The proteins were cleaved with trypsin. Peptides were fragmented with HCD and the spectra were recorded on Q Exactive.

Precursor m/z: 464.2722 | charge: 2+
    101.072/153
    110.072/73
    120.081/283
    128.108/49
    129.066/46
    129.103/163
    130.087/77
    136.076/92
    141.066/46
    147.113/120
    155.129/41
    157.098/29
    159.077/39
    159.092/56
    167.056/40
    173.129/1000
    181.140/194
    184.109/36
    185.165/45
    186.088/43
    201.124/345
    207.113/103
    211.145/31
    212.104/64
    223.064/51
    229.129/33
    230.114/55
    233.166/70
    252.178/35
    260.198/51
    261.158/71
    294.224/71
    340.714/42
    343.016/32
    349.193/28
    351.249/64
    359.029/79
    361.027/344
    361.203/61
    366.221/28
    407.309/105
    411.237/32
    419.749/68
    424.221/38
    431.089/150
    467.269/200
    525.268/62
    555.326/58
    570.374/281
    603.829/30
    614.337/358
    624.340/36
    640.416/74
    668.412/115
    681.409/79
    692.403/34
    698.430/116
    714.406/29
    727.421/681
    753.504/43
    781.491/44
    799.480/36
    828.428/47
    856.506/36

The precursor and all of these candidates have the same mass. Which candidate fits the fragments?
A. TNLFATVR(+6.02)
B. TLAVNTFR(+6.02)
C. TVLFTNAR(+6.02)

Final answer: C, TVLFTNAR(+6.02). Matched b and y ions per candidate: 1 for A, 1 for B and 7 for C.

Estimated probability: 99%
What each peak is: a(2) at 173.129, y(6) at 727.421, y(5) at 614.337, b(2) at 201.124, immonium F at 120.081, y(4) at 467.269, y(1) at 181.140, NA internal at 186.088, y(2) at 252.178, y(3)-NH3 at 349.193, y(3) at 366.221